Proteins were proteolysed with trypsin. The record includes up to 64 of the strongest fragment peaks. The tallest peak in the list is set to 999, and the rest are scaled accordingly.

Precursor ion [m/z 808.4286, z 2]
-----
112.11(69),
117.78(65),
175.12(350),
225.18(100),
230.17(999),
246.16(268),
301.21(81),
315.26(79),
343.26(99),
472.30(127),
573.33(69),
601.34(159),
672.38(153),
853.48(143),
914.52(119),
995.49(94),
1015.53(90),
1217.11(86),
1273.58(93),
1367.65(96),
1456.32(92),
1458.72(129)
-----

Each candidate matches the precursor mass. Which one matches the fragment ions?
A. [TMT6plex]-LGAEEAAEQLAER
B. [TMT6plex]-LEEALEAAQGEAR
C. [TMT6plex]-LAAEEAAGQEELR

B

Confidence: 99%
Peak assignments: tag ion at 230.17; y1 at 175.12; y2 at 246.16; b3 at 601.34; b4 at 672.38; b2 at 472.30; b6 at 914.52; b1 at 343.26; y12 at 1273.58; y10 at 1015.53; a1 at 315.26; a3 at 573.33